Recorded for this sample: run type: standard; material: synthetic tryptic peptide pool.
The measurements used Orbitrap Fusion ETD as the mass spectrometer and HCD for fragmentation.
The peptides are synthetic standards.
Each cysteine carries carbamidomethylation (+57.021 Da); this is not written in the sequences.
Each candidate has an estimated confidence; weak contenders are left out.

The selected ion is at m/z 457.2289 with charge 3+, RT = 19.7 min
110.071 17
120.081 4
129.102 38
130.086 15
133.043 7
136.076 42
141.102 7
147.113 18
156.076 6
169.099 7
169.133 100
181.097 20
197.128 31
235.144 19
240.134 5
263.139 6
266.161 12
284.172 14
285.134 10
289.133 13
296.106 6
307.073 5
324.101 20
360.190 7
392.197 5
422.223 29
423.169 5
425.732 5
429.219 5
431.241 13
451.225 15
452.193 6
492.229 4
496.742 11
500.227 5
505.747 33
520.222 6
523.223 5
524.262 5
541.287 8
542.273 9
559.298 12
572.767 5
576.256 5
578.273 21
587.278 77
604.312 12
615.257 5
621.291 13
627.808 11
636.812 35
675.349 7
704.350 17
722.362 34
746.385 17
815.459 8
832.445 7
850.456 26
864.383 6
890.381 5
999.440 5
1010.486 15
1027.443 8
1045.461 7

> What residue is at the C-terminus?
Lysine, symbol K.

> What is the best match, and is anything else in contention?
PVYCKYQFHK
Confidence: 99%

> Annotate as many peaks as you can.
147.113  y1+
284.172  y2+
431.241  y3+
559.298  y4+
722.362  y5+
850.456  y6+
425.732  y6++
1010.486  y7+
505.747  y7++
587.278  y8++
636.812  y9++
197.128  b2+
360.190  b3+
520.222  b4+
129.102  y1-H2O+
130.086  y1-NH3+
266.161  y2-H2O+
541.287  y4-H2O+
542.273  y4-NH3+
169.133  a2+
492.229  a4+
451.225  precursor-H2O+++
235.144  VY-CO internal
263.139  VY internal
285.134  FH internal
289.133  CK internal
296.106  YC-CO internal
324.101  YC internal
423.169  VYC internal
452.193  YCK internal
576.256  YQFH internal
615.257  YCKY internal
110.071  imm. H
120.081  imm. F
133.043  imm. C(cam)
136.076  imm. Y

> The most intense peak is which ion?
The signal at m/z 169.133 is annotated a2+: the first 2 residues (PV), charge 1+, minus CO.

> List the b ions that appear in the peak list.
b2, b3 and b4.